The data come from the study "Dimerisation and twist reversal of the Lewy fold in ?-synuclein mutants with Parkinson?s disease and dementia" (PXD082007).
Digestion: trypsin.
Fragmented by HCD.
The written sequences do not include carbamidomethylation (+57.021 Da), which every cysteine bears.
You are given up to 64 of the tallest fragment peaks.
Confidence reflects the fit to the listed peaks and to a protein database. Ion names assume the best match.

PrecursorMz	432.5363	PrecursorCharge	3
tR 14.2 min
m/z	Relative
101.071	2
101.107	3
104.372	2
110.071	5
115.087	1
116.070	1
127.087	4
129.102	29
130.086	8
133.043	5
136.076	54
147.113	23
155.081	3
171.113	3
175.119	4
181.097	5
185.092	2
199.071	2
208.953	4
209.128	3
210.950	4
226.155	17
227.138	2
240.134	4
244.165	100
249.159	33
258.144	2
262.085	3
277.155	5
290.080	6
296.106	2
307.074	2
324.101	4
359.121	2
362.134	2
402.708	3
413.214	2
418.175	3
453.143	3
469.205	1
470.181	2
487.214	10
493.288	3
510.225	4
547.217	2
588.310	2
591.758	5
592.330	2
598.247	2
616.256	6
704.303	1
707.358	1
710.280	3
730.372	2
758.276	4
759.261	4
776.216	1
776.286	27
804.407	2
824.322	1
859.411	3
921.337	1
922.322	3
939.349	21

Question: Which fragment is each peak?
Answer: 244.17 (y2), 136.08 (Imm-Y), 249.16 (a2), 129.10 (y1-18), 147.11 (y1), 226.16 (y2-18), 487.21 (internal-KEND), 130.09 (y1-17), 290.08 (internal-CE), 591.76 (y9^2), 133.04 (Imm-C(cam)), 277.16 (b2), 240.13 (internal-EK-18), 510.23 (y8^2), 324.10 (internal-YC), 418.18 (internal-CEK), 453.14 (internal-YCE), 262.09 (internal-CE-28), 101.11 (Imm-K), 859.41 (y7), 227.14 (y2-17), 730.37 (y6), 547.22 (internal-CEKE), 258.14 (internal-EK), 359.12 (internal-END), 296.11 (internal-YC-28), 469.21 (b7^2)

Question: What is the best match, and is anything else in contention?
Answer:
1) LYCEKENDPK (99%)

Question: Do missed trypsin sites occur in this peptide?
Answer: 1 found, after K5.